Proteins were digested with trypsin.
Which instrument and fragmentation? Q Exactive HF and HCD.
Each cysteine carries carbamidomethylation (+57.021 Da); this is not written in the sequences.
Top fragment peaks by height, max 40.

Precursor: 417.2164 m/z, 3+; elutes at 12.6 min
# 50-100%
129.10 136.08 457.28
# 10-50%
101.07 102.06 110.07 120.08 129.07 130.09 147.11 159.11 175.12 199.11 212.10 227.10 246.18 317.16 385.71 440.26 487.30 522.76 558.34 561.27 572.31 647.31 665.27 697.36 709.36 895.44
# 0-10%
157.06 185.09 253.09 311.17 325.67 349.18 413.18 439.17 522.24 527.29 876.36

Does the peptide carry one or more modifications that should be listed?
No, there is none to report.

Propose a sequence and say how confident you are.
* KPEWHDPNVK, 99%

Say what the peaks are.
147.11 = y1, 246.18 = y2, 457.28 = y4, 572.31 = y5, 709.36 = y6, 895.44 = y7, 561.27 = y9++, 129.10 = y1-H2O, 130.09 = y1-NH3, 311.17 = int. PNV, 413.18 = int. PEW, 439.17 = int. WHD, 665.27 = int. PEWHD, 102.06 = imm. E, 110.07 = imm. H

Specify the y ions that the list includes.
y1, y2, y4, y5, y6, y7 and y9.

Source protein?
S-adenosylmethionine synthase (LOC116303935, A0A6P8IT12, Actinia tenebrosa), residues 410 to 419.

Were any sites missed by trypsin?
There are none.